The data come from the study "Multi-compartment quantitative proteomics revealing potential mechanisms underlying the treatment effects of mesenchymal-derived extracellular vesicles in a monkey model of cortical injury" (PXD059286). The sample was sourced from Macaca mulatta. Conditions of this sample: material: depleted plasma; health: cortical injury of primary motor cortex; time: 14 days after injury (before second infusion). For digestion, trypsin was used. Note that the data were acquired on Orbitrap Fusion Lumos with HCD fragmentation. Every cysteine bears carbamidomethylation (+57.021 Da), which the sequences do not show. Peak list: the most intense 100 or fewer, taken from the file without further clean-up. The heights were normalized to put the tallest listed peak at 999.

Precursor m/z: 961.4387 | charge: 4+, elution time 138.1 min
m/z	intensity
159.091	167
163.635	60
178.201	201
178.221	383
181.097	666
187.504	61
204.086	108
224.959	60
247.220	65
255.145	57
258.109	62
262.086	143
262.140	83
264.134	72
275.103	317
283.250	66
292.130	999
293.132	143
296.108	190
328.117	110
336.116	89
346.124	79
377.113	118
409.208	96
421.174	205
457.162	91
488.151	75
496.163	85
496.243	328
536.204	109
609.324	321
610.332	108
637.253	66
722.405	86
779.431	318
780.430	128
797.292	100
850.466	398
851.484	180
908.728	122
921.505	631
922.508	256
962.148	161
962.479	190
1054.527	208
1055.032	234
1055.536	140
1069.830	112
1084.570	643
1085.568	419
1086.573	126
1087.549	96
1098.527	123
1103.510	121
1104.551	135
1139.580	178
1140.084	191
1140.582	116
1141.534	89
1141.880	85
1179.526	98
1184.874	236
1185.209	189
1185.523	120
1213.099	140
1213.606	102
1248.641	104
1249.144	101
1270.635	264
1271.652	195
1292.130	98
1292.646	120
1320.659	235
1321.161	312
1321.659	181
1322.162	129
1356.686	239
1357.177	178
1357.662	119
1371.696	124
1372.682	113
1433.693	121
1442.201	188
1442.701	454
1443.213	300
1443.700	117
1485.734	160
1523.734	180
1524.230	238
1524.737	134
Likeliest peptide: YQEDTCYGDAGSAFAVHDLEKNTWYAAGILSFDK (confidence 99%)
Modifications: only the fixed ones; Matched intensity: 68%; Cleavages seen: 24 of 33; Measured neutral mass: 3841.726 Da; Stretches of unproven order: Y1-Q2, G8-A10, A15-V16, H17-K21, D33-K34
Fragment annotation:
| m/z | ion |
|---|---|
| 159.091 | imm. W |
| 258.109 | QE internal |
| 262.086 | TC internal |
| 262.140 | y2 |
| 264.134 | a2 |
| 275.103 | b2-NH3 |
| 292.130 | b2 |
| 293.132 | b2 M+1 |
| 328.117 | EDT-H2O internal |
| 346.124 | EDT internal |
| 377.113 | DTC internal |
| 409.208 | y3 |
| 421.174 | b3 |
| 496.243 | y4 |
| 536.204 | b4 |
| 609.324 | y5 |
| 610.332 | y5 M+1 |
| 637.253 | b5 |
| 722.405 | y6 |
| 779.431 | y7 |
| 780.430 | y7 M+1 |
| 850.466 | y8 |
| 921.505 | y9 |
| 922.508 | y9 M+1 |
| 1054.527 | y18++ |
| 1055.032 | y18++ M+1 |
| 1055.536 | y18++ M+2 |
| 1084.570 | y10 |
| 1085.568 | y10 M+1 |
| 1086.573 | y10 M+2 |
| 1139.580 | y20++ |
| 1140.084 | y20++ M+1 |
| 1140.582 | y20++ M+2 |
| 1141.534 | y31+++ |
| 1213.099 | y21++ |
| 1213.606 | y21++ M+1 |
| 1248.641 | y22++ |
| 1249.144 | y22++ M+1 |
| 1270.635 | y11 |
| 1292.130 | y23++ |
| 1320.659 | y24++ |
| 1321.161 | y24++ M+1 |
| 1321.659 | y24++ M+2 |
| 1322.162 | y24++ M+3 |
| 1371.696 | y12 |
| 1433.693 | y27-NH3++ |
| 1442.201 | y27++ |
| 1442.701 | y27++ M+1 |
| 1443.213 | y27++ M+2 |
| 1485.734 | y13 |
| 1523.734 | y28++ |
| 1524.230 | y28++ M+1 |
| 1524.737 | y28++ M+2 |